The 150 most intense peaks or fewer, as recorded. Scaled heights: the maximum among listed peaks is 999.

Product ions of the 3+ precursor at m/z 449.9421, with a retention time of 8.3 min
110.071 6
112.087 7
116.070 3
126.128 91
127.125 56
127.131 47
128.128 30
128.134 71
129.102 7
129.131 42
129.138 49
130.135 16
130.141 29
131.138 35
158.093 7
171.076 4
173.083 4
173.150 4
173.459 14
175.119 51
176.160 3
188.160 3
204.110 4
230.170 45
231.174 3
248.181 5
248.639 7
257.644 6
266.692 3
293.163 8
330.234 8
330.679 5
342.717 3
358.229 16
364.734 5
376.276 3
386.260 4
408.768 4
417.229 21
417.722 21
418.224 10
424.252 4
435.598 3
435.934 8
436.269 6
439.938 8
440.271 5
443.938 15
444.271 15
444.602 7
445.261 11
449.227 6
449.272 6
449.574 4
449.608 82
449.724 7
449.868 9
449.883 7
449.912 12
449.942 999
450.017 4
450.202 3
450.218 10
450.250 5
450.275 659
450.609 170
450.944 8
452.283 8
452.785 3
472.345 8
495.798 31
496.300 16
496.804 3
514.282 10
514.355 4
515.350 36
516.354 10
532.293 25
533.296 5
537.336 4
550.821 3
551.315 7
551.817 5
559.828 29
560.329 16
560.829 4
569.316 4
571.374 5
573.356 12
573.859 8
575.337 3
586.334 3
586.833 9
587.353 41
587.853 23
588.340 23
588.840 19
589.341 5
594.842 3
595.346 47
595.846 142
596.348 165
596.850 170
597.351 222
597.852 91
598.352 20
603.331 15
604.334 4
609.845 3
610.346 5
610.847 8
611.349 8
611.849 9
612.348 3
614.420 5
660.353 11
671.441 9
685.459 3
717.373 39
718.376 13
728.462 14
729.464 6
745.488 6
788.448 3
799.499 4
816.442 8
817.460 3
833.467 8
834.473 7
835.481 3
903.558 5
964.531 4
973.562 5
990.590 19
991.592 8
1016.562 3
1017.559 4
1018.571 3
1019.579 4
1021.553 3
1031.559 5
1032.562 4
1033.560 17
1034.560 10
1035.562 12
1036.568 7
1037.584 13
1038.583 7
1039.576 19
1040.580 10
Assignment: [TMT6plex]-QSSAGGVK[TMT6plex]R - 99%
PTMs: a TMT 6/10/11-plex tag on the N-terminus and a TMT 6/10/11-plex tag on K8
Formula: C51[13C]8H104N16[15N]2O17
Calculated monoisotopic mass: 1346.8036 Da
Precursor mass error: +0.7 ppm
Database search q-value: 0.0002
Order taken from the database: none
Peak annotations: {"175.119": "y1+", "266.692": "y2++", "745.488": "y5+", "408.768": "y6++", "903.558": "y7+", "452.283": "y7++", "990.590": "y8+", "495.798": "y8++", "358.229": "b1+", "445.261": "b2+", "532.293": "b3+", "603.331": "b4+", "660.353": "b5+", "717.373": "b6+", "816.442": "b7+", "587.353": "b8++", "158.093": "y1-NH3+", "515.350": "y2-NH3+", "614.420": "y3-NH3+", "671.441": "y4-NH3+", "728.462": "y5-NH3+", "364.734": "y5-NH3++", "799.499": "y6-NH3+", "973.562": "y8-NH3+", "514.282": "b3-H2O+", "330.234": "a1+", "575.337": "a4+", "788.448": "a7+", "443.938": "prec-H2O+++", "444.271": "prec-NH3+++", "449.942": "prec+++", "514.355": "internal-GVK[TMT6plex]", "571.374": "internal-GGVK[TMT6plex]", "112.087": "immonium R-NH3", "230.170": "whole tag", "126.128": "reporter ion", "127.125": "reporter ion", "127.131": "reporter ion", "128.128": "reporter ion", "128.134": "reporter ion", "129.131": "reporter ion", "129.138": "reporter ion", "130.135": "reporter ion", "130.141": "reporter ion", "131.138": "reporter ion", "231.174": "whole tag M+1", "444.602": "prec-NH3+++ M+1", "452.785": "y7++ M+1", "496.300": "y8++ M+1", "496.804": "y8++ M+2", "516.354": "y2-NH3+ M+1", "533.296": "b3+ M+1", "587.853": "b8++ M+1", "604.334": "b4+ M+1", "718.376": "b6+ M+1", "729.464": "y5-NH3+ M+1", "991.592": "y8+ M+1"}

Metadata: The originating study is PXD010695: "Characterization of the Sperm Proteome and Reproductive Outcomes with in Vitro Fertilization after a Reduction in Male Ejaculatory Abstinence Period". Organism of origin: Homo sapiens. Experimental condition: material: sperm from semen; clinical group: normal. The protease used was trypsin. Instrument used: Orbitrap Fusion. Fragmentation used: HCD.